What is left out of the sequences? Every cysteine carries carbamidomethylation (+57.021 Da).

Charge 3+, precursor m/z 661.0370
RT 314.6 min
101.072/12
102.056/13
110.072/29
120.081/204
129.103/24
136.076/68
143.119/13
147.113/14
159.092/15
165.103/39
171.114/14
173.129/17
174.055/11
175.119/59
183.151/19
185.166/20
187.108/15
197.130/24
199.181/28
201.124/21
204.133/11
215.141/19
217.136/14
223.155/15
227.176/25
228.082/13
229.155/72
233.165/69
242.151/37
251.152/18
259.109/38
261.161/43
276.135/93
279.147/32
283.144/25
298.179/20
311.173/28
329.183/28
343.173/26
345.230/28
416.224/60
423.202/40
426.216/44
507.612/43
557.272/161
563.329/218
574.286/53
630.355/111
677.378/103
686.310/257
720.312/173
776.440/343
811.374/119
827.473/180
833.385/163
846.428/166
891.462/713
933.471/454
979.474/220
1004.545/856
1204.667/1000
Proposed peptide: FQFIIQSLLDVNPYKR 99%
PTMs: none | Error: +3.0 ppm | Intensity explained: 60% | Bonds covered: 9 of 15 | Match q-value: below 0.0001 | Precursor neutral mass: 1980.089 Da | Order not shown by the fragments: F1-Q2, I4-Q6, S7-L8, P13-K15
Marked peaks: 1204.67 [y(10)]; 1004.55 [y(8)]; 891.46 [y(7)]; 776.44 [y(6)]; 563.33 [y(4)]; 120.08 [imm F]; 677.38 [y(5)]; 276.14 [b(2)]; 233.17 [int. FI-CO]; 136.08 [imm Y]; 175.12 [y(1)]; 261.16 [int. FI]; 423.20 [b(3)]; 259.11 [b(2)-NH3]; 242.15 [int. IQ]; 199.18 [int. II-CO]; 311.17 [int. VNP]; 329.18 [int. IQS]; 227.18 [int. II]; 201.12 [int. SL]; 173.13 [int. SL-CO]; 101.07 [imm Q]

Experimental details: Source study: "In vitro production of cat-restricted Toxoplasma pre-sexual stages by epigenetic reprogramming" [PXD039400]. Species in the dataset: Homo sapiens and Toxoplasma gondii RH. Recorded for this sample: strain: RH AP2XII-1 mAID / AP2XI-2 mAID; material: infected human foreskin fibroblast cells; genotype: AP2XII-1 and AP2XI-2 conditional double knockdown (auxin-inducible degron); treatment: indole-3-acetic acid (AP2 depletion); time: 48 h; medium: DMEM with 10% fetal bovine serum. Peptides were produced with trypsin as the protease. Mass spectrometer: Q Exactive HF.